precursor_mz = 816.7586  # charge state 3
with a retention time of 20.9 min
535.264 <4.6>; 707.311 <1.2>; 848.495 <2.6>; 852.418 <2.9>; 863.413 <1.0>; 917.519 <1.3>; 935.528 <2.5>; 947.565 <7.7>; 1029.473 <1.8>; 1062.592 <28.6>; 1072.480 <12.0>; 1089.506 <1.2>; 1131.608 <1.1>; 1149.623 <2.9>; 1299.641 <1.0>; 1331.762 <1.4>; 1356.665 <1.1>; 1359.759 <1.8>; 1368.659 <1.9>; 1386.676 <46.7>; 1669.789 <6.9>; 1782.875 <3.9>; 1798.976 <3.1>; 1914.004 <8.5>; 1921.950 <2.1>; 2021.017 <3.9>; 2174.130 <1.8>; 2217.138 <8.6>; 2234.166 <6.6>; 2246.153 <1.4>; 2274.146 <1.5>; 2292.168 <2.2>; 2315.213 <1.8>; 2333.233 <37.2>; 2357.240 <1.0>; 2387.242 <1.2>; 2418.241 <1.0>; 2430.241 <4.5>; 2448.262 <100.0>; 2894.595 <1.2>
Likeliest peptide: DVPVVRLPADSPIPERGDLSC[+57.0215]R, probability 0.99
Chemical formula: C104H174N32O34S
Calculated mass: 2447.2591 Da
Precursor mass error: -2.1 ppm
Intensity explained: 92%
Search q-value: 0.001
Source protein: Exostosin-2 (EXT2, Q93063)
Protein positions: 65-86
Neutral mass: 2447.254 Da
Fragment assignments: y4 (535.26), y6 (707.31), y7 (863.41), b9 (947.57), b10 (1062.59), y9-NH3 (1072.48), y9 (1089.51), b11-H2O (1131.61), b11 (1149.62), y11 (1299.64), a13 (1331.76), b13 (1359.76), y12-H2O (1368.66), y12 (1386.68), y15 (1669.79), y16 (1782.88), b17 (1798.98), b18 (1914.00), y17-NH3 (1921.95), y18-NH3 (2021.02), y20-NH3 (2217.14), y20 (2234.17), a21 (2246.15), b21 (2274.15), y21-H2O (2315.21), y21 (2333.23), prec (2448.26)

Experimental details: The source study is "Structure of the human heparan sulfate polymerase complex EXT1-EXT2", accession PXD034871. In terms of species, the sample is from Homo sapiens. The sample: strain: FreeStyle 293-F; material: purified recombinant protein complex (EXT1-EXT2); genotype: co-expression of N-terminally truncated EXT1 and EXT2 (His-tagged, secreted); extract: in-gel trypsin digest. Protein cleavage by trypsin. MS instrument: Q Exactive.